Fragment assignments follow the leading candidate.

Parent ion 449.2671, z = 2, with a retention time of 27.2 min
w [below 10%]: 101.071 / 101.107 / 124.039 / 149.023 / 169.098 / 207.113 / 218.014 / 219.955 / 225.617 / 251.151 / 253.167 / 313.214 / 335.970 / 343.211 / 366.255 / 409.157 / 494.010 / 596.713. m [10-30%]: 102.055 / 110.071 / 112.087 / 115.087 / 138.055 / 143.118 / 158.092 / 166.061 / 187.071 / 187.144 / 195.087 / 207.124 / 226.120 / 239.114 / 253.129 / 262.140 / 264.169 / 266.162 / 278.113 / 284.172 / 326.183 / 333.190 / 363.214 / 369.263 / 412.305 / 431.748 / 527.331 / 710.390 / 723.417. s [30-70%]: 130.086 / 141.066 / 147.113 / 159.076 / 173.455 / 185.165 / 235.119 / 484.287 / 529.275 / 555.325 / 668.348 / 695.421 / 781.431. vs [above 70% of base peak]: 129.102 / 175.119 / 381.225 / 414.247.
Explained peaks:
175.12  y1
343.21  y3
414.25  y4
529.28  y5
369.26  b3
484.29  b4
555.33  b5
723.42  b7
158.09  y1-NH3
326.18  y3-NH3
668.35  y6-NH3
781.43  y7-NH3
185.17  a2
527.33  a5
695.42  a7
112.09  immonium R-NH3
Peptide candidates:
1) VLRDAPAR [firm, 98%]
Molecular formula: C38H68N14O11; Mass error: +0.5 ppm; Explained intensity: 38%; Bonds covered: 4 of 7; Observed mass: 896.520 Da; Order not shown by the fragments: V1-R3, P6-A7

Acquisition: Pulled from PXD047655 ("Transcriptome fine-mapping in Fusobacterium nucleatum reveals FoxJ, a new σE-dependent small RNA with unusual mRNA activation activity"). Sampled organism(s): Fusobacterium nucleatum subsp. nucleatum ATCC 23726. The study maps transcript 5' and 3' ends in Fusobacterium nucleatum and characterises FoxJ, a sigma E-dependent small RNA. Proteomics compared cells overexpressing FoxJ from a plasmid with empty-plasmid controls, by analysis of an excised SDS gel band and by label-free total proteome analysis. Sample details: strain: ATCC 23726; material: cells; genome: NZ_CP028109.1. Cleaved with trypsin. Instrument: Orbitrap Fusion, HCD.